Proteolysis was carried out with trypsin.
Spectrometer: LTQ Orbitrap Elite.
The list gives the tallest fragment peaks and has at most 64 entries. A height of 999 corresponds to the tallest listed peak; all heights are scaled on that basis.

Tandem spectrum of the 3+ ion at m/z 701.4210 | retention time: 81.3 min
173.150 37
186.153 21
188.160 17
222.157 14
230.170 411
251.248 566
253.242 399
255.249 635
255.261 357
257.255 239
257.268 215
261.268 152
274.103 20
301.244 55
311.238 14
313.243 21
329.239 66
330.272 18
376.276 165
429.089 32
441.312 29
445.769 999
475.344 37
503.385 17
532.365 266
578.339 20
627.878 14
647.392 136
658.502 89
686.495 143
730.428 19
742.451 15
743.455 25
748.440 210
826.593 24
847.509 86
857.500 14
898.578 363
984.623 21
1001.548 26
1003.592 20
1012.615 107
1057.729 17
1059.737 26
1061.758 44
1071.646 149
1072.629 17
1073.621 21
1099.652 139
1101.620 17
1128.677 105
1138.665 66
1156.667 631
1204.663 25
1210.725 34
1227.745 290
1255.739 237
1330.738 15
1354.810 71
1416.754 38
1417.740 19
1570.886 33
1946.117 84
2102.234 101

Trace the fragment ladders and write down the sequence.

Since the precursor at m/z 701.4210 has charge 3+, its neutral mass is 2101.241 Da.

The y-ion series, read from the C-terminus, with a start of 19.018 (water plus a proton):
y1 376.276: +357.258 = K(+229.16)
y2 475.344: +99.068 = V
y3 532.365: +57.021 = G
y4 647.392: +115.027 = D
y5 748.440: +101.048 = T
y6 847.509: +99.069 = V
y 1003.592: +156.083 = tentatively R, or G + V, order unknown
y 1204.663: +201.071 = tentatively N + S, order unknown
y 1416.754: +212.091 = tentatively D + P, order unknown
From the end of the y ladder to the whole peptide (MH+): 685.49 = tentatively K(+229.16) + V, after taking off the terminal +229.16, order unknown

b series (read from the N-terminus; start 1.007, a proton):
b1 329.239: +328.232 = V with the terminal +229.16
b2 686.495: +357.256 = K(+229.16)
b4 898.578: +212.083 = tentatively D + P, order unknown
b5 1012.615: +114.037 = N
b6 1099.652: +87.037 = S
b7 1156.667: +57.015 = G
b8 1255.739: +99.072 = V
b9 1354.810: +99.071 = V
b11 1570.886: +216.076 = tentatively D + T, or E + S, order unknown
Final b -> MH+ less water: 513.35 = tentatively K(+229.16) + R, order unknown

Reading, N- to C-terminus: [+229.1629]-VK[+229.1629][212.083 Da]NSGVVTDGVK[+229.1629] (unresolved stretches are given as masses).

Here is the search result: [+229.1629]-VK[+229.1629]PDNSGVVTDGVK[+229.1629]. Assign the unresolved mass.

212.083: PD, 212.080 by calculation
The peptide's calculated mass is 2101.235 Da.

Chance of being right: 0.99
Ions assigned: 230.17 [whole tag], 274.10 [TDG internal], 301.24 [a1], 329.24 [b1], 376.28 [y1], 475.34 [y2], 532.37 [y3], 647.39 [y4], 658.50 [a2], 686.50 [b2], 730.43 [y5-H2O], 748.44 [y5], 847.51 [y6], 898.58 [b4], 984.62 [a5], 1003.59 [y8], 1012.62 [b5], 1072.63 [y9-H2O], 1099.65 [b6], 1128.68 [a7], 1138.67 [b7-H2O], 1156.67 [b7], 1204.66 [y10], 1227.75 [a8], 1255.74 [b8], 1354.81 [b9], 1416.75 [y12], 1570.89 [b11], 2102.23 [p]